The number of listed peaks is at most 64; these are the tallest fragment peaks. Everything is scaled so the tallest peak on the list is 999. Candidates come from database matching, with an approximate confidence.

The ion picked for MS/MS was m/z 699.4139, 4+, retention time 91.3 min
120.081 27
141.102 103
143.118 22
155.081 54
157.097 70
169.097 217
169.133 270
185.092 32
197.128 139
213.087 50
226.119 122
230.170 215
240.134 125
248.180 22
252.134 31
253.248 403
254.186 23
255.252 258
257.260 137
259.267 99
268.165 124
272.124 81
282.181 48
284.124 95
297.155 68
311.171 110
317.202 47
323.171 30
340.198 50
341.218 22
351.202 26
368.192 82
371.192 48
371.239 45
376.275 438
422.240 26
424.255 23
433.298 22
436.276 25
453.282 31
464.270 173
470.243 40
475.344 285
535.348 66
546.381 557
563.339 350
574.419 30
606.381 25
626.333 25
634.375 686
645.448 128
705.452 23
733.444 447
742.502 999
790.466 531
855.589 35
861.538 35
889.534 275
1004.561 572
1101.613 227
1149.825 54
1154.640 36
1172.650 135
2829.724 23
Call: [TMT6plex]-SFVAVGVDPAIMGVGPAAAIPVAVK[TMT6plex]
Certainty: secure, 99%
Mods: a TMT 6/10/11-plex tag on the N-terminus and a TMT 6/10/11-plex tag on K25
Calculated monoisotopic mass: 2793.6232 Da
Matched intensity: 85%
Backbone bonds with an ion: 16 of 24
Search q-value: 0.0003
Protein: acetyl-CoA C-acyltransferase (KIW84_061310, A0A9D4W455)
Protein's organism: Pisum sativum
Marked peaks: imm(F) 120.081, internal PA-CO 141.102, internal GP 155.081, internal VG 157.097, internal PA 169.097, internal PV-CO 169.133, internal DP-CO 185.092, internal PV 197.128, internal DP 213.087, internal GPA 226.119, whole tag 230.170, internal PAA 240.134, internal PVA 268.165, internal GVD 272.124, internal PAI 282.181, internal DPA 284.124, internal GPAA 297.155, internal GVGP 311.171, b1 317.202, internal VGVD 371.192, y1 376.275, internal PAAAI 424.255, a2 436.276, b2 464.270, internal PAIMG 470.243, y2 475.344, a3 535.348, y3 546.381, b3 563.339, a4 606.381, b4 634.375, y4 645.448, a5 705.452, b5 733.444, y5 742.502, b6 790.466, y6 855.589, a7 861.538, b7 889.534, b8 1004.561, b9 1101.613, b10-H2O 1154.640, b10 1172.650

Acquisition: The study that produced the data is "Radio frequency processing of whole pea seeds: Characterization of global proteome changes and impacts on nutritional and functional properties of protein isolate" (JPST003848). Organism: Lathyrus oleraceus subsp. oleraceus. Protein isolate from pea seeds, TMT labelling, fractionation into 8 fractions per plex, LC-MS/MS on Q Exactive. The sample: material: seed protein isolate. Digestion enzyme: trypsin. Mass spectrometer: Q Exactive.